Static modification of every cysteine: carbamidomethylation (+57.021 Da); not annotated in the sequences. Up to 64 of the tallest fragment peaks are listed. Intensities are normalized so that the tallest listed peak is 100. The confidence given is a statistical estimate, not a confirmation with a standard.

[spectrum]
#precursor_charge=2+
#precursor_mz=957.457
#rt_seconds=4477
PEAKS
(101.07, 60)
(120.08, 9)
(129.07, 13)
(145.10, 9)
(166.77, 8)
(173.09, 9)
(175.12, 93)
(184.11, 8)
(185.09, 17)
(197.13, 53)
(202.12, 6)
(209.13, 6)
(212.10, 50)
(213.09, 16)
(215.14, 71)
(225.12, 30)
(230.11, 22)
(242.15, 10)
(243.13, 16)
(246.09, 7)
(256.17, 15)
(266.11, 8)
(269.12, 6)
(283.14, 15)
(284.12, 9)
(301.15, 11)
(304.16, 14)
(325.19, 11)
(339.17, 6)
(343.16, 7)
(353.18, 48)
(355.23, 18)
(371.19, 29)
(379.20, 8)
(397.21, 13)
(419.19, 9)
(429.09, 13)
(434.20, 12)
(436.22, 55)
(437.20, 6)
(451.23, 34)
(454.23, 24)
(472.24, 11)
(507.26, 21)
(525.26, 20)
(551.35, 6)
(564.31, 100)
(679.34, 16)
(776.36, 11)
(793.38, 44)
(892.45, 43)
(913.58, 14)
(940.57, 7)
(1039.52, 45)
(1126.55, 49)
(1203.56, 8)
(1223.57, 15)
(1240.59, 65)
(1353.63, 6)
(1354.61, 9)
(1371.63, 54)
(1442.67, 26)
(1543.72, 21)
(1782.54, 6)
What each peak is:
| m/z | ion |
|---|---|
| 175.12 | y1 +R |
| 304.16 | y2 +E |
| 451.23 | y3 +F |
| 564.31 | y4 +I |
| 679.34 | y5 +D |
| 793.38 | y6 +N |
| 892.45 | y7 +V |
| 1039.52 | y8 +F |
| 1126.55 | y9 +S |
| 1240.59 | y10 +N |
| 1371.63 | y11 +M |
| 242.15 | b2 +[Acetyl]-KA |
| 434.20 | y3-NH3 |
| 776.36 | y6-NH3 |
| 1223.57 | y10-NH3 |
| 1353.63 | y11-H2O |
| 1354.61 | y11-NH3 |
| 225.12 | b2-NH3 |
| 246.09 | int MN |
| 343.16 | int NDI |
| 120.08 | Imm-F |
Possible sequences:
  [Acetyl]-KAMGIMNSFVNDIFER (90%)
PTMs: acetylation on the N-terminus | Elemental formula: C84H132N22O25S2 | Theoretical neutral mass: 1912.9175 Da | Share of listed intensity explained: 45% | Bonds covered: 12 of 15 | Neutral mass: 1912.899 Da | Order not shown by the fragments: K1-A2, M3-I5

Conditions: The sample material stems from Homo sapiens. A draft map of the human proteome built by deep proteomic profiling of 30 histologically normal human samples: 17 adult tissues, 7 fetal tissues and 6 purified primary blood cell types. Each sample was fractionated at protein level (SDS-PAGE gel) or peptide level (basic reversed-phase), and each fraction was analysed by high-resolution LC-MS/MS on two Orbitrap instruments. Conditions of this sample: clinical group: histologically normal; time: adult; material: CD4+ T cells; extract: basic reversed-phase peptide fractionation; method: basic reversed-phase fractionation, LTQ Orbitrap Velos; fraction: 18. Peptides were fragmented with HCD.